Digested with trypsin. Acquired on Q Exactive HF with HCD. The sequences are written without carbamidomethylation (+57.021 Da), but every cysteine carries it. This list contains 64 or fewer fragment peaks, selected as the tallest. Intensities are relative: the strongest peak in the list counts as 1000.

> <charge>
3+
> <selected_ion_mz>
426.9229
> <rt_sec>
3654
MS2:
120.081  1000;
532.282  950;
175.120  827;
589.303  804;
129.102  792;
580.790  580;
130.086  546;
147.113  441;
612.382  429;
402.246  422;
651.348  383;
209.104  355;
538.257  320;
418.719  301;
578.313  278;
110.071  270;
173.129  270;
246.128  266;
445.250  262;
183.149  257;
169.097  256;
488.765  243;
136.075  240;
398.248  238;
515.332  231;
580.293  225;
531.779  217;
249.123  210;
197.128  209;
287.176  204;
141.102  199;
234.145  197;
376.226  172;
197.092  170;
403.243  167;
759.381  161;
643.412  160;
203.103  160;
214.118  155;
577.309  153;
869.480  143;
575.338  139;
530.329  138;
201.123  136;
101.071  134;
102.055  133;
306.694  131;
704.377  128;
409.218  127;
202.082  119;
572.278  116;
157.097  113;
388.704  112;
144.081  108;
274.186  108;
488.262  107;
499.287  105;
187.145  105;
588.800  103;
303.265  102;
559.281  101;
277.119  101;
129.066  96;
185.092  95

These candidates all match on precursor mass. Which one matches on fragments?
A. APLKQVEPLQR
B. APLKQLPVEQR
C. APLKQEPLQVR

Result: C, APLKQEPLQVR. Match counts for b and y ions: 4 for A, 4 for B and 9 for C.

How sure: 0.99
Matched peaks: 101.071 is immonium Q | 102.055 is immonium E | 141.102 is a2 | 169.097 is b2 | 175.120 is y1 | 197.128 is b4-NH3++ | 274.186 is y2 | 306.694 is y5++ | 402.246 is y3 | 403.243 is y10+++ | 499.287 is y8++ | 515.332 is y4 | 612.382 is y5 | 869.480 is y7